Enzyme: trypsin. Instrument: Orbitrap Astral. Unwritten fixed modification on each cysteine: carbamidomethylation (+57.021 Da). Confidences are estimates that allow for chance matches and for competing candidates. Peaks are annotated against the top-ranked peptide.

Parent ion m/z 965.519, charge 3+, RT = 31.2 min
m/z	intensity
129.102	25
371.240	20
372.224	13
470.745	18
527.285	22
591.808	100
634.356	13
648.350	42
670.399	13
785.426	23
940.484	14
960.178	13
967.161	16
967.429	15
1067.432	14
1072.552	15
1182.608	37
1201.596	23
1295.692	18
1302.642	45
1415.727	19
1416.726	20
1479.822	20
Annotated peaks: 371.240 -> y3; 670.399 -> y6; 785.426 -> y7; 1072.552 -> y9; 1201.596 -> y10; 1302.642 -> y11; 1415.727 -> y12; 940.484 -> b8; 470.745 -> b8 2+; 527.285 -> b9 2+; 1182.608 -> b10; 591.808 -> b10 2+; 1295.692 -> b11; 648.350 -> b11 2+; 1479.822 -> b13; 1416.726 -> y12 iso1
Likeliest peptide: IADRIEQNLELLAITETWDNGKPVR
Conf.: 0.90
Other possibilities: -
Modified residues: none; Calculated mass: 2893.5298 Da; Cleavages seen: 11 of 24; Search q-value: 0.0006; Observed mass: 2893.535 Da